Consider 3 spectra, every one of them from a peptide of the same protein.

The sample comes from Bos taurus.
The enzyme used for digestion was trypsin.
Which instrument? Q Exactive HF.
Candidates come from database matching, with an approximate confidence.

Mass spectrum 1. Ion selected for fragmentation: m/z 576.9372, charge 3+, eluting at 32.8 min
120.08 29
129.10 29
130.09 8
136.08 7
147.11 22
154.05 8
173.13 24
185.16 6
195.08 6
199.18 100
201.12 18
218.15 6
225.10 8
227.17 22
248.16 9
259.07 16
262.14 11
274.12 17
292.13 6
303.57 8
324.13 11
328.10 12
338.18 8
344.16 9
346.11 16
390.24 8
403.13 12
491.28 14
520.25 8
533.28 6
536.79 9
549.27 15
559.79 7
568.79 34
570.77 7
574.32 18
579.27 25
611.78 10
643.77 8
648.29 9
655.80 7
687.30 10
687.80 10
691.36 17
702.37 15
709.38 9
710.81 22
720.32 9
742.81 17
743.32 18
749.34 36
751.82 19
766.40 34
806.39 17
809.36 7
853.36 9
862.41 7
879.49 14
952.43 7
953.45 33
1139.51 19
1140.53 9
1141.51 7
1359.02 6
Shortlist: {"LIESM(+15.99)GEFDAETKDK": 0.99}
Peak labels:
147.11: y1
262.14: y2
390.24: y3
491.28: y4
691.36: y6
806.39: y7
953.45: y8
1139.51: y10
643.77: y11^2
687.30: y12^2
751.82: y13^2
227.17: b2
129.10: y1-H2O
130.09: y1-NH3
611.78: y11-CH4SO^2
742.81: y13-H2O^2
743.32: y13-NH3^2
199.18: a2
120.08: imm F
687.80: y12^2 M+1

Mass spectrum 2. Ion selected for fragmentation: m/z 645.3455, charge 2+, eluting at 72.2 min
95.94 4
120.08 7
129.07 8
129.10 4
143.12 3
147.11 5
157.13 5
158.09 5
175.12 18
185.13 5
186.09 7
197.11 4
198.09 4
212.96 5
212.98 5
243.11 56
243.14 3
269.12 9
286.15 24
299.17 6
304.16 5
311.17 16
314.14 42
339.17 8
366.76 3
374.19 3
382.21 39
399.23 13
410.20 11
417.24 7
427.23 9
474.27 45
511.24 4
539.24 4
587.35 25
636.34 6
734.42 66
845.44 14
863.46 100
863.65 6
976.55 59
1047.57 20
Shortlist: {"AGNALEFLGLER": 0.99}
Peak labels:
175.12: y1
304.16: y2
417.24: y3
474.27: y4
587.35: y5
734.42: y6
863.46: y7
976.55: y8
1047.57: y9
129.07: b2
243.11: b3
314.14: b4
427.23: b5
158.09: y1-NH3
286.15: y2-H2O
399.23: y3-H2O
845.44: y7-H2O
410.20: b5-NH3
539.24: b6-NH3
636.34: p-H2O^2
157.13: internal AL-CO
185.13: internal AL
186.09: internal NA
243.14: internal LE
299.17: internal NAL
120.08: imm F

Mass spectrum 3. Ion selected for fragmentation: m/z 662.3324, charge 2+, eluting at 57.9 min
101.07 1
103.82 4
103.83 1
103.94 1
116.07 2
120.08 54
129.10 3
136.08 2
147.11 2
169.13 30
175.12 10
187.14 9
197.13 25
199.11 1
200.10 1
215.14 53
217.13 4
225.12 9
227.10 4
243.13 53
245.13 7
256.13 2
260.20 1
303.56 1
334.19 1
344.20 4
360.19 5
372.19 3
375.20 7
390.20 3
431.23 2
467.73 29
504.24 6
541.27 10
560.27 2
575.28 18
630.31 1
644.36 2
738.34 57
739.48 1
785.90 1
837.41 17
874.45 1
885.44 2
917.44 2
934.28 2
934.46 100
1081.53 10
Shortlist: {"ELFPVYAEAER": 0.99}
Peak labels:
175.12: y1
375.20: y3
504.24: y4
575.28: y5
738.34: y6
837.41: y7
934.46: y8
467.73: y8^2
1081.53: y9
541.27: y9^2
243.13: b2
390.20: b3
917.44: y8-NH3
225.12: b2-H2O
372.19: b3-H2O
215.14: a2
169.13: internal PV-CO
197.13: internal PV
217.13: internal FP-CO
245.13: internal FP
344.20: internal FPV
360.19: internal PVY
431.23: internal PVYA
560.27: internal PVYAE
120.08: imm F
136.08: imm Y

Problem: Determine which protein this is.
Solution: 2-amino-3-carboxymuconate-6-semialdehyde decarboxylase (ACMSD, Q0II68).

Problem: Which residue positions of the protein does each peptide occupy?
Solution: ELFPVYAEAER (156-166), LIESMGEFDAETKDK (304-318), AGNALEFLGLER (321-332).

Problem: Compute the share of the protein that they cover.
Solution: In residues: 38 of 336, or 11%.